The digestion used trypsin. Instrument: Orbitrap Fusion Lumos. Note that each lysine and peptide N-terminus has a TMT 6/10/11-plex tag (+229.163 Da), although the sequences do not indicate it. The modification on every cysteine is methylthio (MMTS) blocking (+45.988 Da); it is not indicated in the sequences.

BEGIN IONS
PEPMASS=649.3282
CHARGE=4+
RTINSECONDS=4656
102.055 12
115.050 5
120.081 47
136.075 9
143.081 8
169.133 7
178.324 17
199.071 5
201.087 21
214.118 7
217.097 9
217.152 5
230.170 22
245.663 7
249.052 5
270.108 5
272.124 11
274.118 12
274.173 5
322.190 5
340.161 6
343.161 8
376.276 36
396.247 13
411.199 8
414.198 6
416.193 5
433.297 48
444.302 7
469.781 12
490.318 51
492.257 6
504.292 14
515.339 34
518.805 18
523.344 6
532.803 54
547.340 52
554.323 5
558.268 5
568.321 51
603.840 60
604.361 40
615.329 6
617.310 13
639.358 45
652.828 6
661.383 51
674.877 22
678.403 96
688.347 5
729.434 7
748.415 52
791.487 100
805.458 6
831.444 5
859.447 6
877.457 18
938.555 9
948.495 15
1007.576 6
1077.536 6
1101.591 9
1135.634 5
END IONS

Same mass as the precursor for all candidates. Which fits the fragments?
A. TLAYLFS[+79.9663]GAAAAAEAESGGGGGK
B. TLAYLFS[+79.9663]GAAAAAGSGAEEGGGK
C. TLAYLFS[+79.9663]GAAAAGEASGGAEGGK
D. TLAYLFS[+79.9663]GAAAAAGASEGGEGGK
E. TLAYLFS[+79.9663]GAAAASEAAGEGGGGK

Answer: A (TLAYLFS[+79.9663]GAAAAAEAESGGGGGK).

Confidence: high, 99%
Assignments: 102.055 is immonium E, 115.050 is int. GG, 120.081 is immonium F, 136.075 is immonium Y, 143.081 is int. AA, 201.087 is int. AE, 214.118 is int. AAA, 217.152 is y2^2, 230.170 is intact tag, 245.663 is y3^2, 272.124 is int. AAE, 274.173 is y4^2, 343.161 is int. AAAE, 376.276 is y1, 433.297 is y2, 444.302 is b2, 490.318 is y3, 515.339 is b3, 547.340 is y4, 604.361 is y5, 661.383 is y6, 678.403 is b4, 748.415 is y7, 791.487 is b5, 859.447 is y8-H2O, 877.457 is y8, 938.555 is b6, 948.495 is y9, 1007.576 is b7-H3PO4, 1077.536 is y10, 1135.634 is b9-H3PO4